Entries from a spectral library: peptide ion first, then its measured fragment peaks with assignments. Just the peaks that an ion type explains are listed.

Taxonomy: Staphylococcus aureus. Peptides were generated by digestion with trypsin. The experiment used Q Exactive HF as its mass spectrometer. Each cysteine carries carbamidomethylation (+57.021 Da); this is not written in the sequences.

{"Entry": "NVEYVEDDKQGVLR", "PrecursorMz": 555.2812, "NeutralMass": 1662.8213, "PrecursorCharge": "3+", "mz": [136.08, 158.09, 175.12, 186.12, 197.09, 214.12, 271.18, 285.16, 288.20, 343.16, 344.14, 350.73, 374.17, 392.18, 408.24, 444.29, 465.75, 521.27, 572.35, 579.81, 661.34, 683.42, 700.45, 716.86, 798.45, 815.47, 913.48, 930.50, 1041.53, 1059.54, 1158.61], "height": [55, 4, 26, 100, 9, 20, 6, 4, 11, 6, 3, 4, 8, 4, 8, 40, 5, 12, 37, 9, 6, 3, 38, 4, 3, 25, 4, 29, 12, 46, 15], "label": ["immonium Y", "y1-NH3+", "y1+", "a2+", "b2-NH3+", "b2+", "y2-NH3+", "int. QGV", "y2+", "b3+", "int. VED", "y6++", "int. VEY-H2O", "int. VEY", "y7++", "y4+", "y8++", "y9-H2O++", "y5+", "y10++", "y11++", "y6-NH3+", "y6+", "y12-H2O++", "y7-NH3+", "y7+", "y8-NH3+", "y8+", "y9-H2O+", "y9+", "y10+"]}
Estimated confidence: very high, 99%

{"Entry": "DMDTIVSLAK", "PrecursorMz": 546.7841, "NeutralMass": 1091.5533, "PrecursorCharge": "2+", "mz": [84.08, 86.10, 88.04, 104.05, 129.10, 130.09, 147.11, 185.17, 187.11, 187.14, 189.09, 197.13, 199.07, 200.14, 201.12, 213.16, 215.14, 217.08, 218.15, 219.08, 229.06, 247.07, 272.16, 282.18, 300.19, 312.16, 314.21, 330.11, 330.17, 331.23, 344.09, 348.12, 362.10, 371.23, 401.24, 418.27, 429.23, 445.14, 463.15, 517.33, 630.42, 731.47, 828.48, 846.49], "height": [8, 21, 9, 15, 13, 9, 18, 3, 5, 6, 3, 2, 6, 5, 7, 4, 8, 14, 27, 100, 5, 23, 4, 13, 9, 21, 2, 1, 12, 12, 2, 2, 7, 3, 3, 28, 5, 6, 4, 23, 10, 8, 3, 9], "label": ["immonium K-NH3", "immonium L/I", "a1+", "immonium M", "y1-H2O+", "y1-NH3+", "y1+", "int. IV-CO", "int. VS", "int. TI-CO", "int. DT-CO", "int. TI-H2O", "int. DT-H2O", "y2-H2O+", "y2-NH3+", "int. IV", "int. TI", "int. DT", "y2+", "a2+", "b2-H2O+", "b2+", "int. SLA", "int. IVS-H2O", "int. IVS", "int. DTI-H2O", "y3-NH3+", "int. MDT-H2O", "int. DTI", "y3+", "b3-H2O+", "int. MDT", "b3+", "int. VSLA", "y4-NH3+", "y4+", "int. DTIV", "b4-H2O+", "b4+", "y5+", "y6+", "y7+", "y8-H2O+", "y8+"]}
Estimated confidence: very high, 99%

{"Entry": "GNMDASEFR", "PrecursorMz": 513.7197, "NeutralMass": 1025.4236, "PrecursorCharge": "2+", "mz": [84.04, 87.06, 88.04, 102.06, 104.05, 112.09, 120.08, 141.07, 144.08, 155.05, 157.11, 158.09, 159.08, 172.07, 175.12, 187.07, 199.07, 217.08, 219.08, 247.07, 270.11, 286.09, 288.12, 305.16, 322.19, 401.11, 451.23, 538.26, 591.29, 592.28, 609.30, 706.31, 724.33, 855.37], "height": [9, 12, 7, 8, 69, 7, 70, 4, 7, 45, 4, 25, 10, 83, 59, 6, 7, 9, 7, 15, 8, 36, 5, 29, 78, 5, 13, 50, 7, 5, 100, 7, 60, 16], "label": ["immonium E-H2O", "immonium N", "immonium D", "immonium E", "immonium M", "immonium R-NH3", "immonium F", "int. AS-H2O", "a2+", "b2-NH3+", "y1-H2O+", "y1-NH3+", "int. AS", "b2+", "y1+", "int. DA", "int. SE-H2O", "int. SE", "int. MD-CO", "int. MD", "int. ASE-H2O", "b3-NH3+", "int. ASE", "y2-NH3+", "y2+", "b4-NH3+", "y3+", "y4+", "y5-H2O+", "y5-NH3+", "y5+", "y6-H2O+", "y6+", "y7+"]}
Estimated confidence: very high, 99%

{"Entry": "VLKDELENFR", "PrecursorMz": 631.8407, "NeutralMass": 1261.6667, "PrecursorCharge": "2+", "mz": [102.06, 112.09, 120.08, 158.09, 175.12, 185.17, 322.19, 419.20, 436.23, 525.77, 565.27, 678.36, 807.40, 922.43, 1050.52], "height": [30, 10, 66, 19, 74, 59, 10, 11, 20, 16, 23, 27, 44, 100, 35], "label": ["immonium E", "immonium R-NH3", "immonium F", "y1-NH3+", "y1+", "a2+", "y2+", "y3-NH3+", "y3+", "y8++", "y4+", "y5+", "y6+", "y7+", "y8+"]}
Estimated confidence: very high, 99%

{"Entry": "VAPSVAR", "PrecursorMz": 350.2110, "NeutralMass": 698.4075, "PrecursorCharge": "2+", "mz": [70.07, 72.08, 112.09, 141.10, 143.12, 157.10, 158.09, 159.11, 167.08, 169.10, 171.11, 175.12, 185.09, 187.11, 229.13, 246.16, 258.15, 265.16, 266.15, 284.16, 328.20, 345.22, 355.20, 414.25, 415.23, 432.26, 511.30, 512.28, 529.31, 600.35], "height": [100, 62, 3, 3, 34, 10, 5, 2, 5, 2, 14, 22, 17, 2, 7, 6, 1, 24, 3, 4, 2, 14, 2, 2, 1, 51, 2, 2, 21, 1], "label": ["immonium P", "immonium V", "immonium R-NH3", "int. AP-CO", "a2+", "int. PS-CO", "y1-NH3+", "int. SV-CO", "int. PS-H2O", "int. AP", "b2+", "y1+", "int. PS", "int. SV", "y2-NH3+", "y2+", "int. SVA", "y5++", "int. PSV-H2O", "int. PSV", "y3-NH3+", "y3+", "b4+", "y4-H2O+", "y4-NH3+", "y4+", "y5-H2O+", "y5-NH3+", "y5+", "y6+"]}
Estimated confidence: very high, 99%